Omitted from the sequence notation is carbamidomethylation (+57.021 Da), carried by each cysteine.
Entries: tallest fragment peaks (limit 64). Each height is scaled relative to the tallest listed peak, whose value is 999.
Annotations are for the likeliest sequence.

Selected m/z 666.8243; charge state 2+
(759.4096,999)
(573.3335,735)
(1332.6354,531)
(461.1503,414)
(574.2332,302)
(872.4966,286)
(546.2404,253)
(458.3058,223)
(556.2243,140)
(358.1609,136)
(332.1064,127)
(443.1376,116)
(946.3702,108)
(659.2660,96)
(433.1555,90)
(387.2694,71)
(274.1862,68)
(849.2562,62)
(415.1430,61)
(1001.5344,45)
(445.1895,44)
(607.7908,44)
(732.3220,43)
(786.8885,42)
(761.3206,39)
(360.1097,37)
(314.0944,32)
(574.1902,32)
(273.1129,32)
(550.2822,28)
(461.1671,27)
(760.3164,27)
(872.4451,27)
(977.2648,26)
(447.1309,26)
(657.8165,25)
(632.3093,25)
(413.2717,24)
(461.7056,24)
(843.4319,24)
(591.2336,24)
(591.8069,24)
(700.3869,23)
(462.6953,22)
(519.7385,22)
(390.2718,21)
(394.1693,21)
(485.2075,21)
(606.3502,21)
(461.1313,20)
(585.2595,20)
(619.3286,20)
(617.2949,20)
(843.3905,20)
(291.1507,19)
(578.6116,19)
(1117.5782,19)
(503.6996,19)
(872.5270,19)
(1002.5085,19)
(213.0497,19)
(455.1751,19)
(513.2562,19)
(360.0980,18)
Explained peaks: 274.1862 y2 +VR | 387.2694 y3 +L | 458.3058 y4 +A | 573.3335 y5 +D | 759.4096 y6 +W | 872.4966 y7 +L | 1001.5344 y8 +E | 332.1064 b3 +TDD | 461.1503 b4 +E | 574.2332 b5 +L | 760.3164 b6 +W | 946.3702 b8 +DA | 607.7908 y10-NH3²⁺ | 314.0944 b3-H2O | 443.1376 b4-H2O | 556.2243 b5-H2O | 433.1555 a4 | 546.2404 a5 | 657.8165 parent-H2O²⁺ | 1332.6354 parent | 358.1609 DEL internal
Call: TDDELWDALVR (very high)
Mods: none | Chemical formula: C58H89N15O21 | Calculated mass: 1331.6357 Da | Precursor error: -1.3 ppm | Intensity explained: 80% | Backbone bonds with an ion: 7 of 10 | Species: Saccharomyces cerevisiae | Measured neutral mass: 1331.634 Da

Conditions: Sample: Saccharomyces cerevisiae. Experimental condition: strain: BY4741; material: isolated vacuoles; genotype: vps35 deletion; time: stationary phase. Enzymatic digestion was performed using trypsin. Spectra from timsTOF Pro.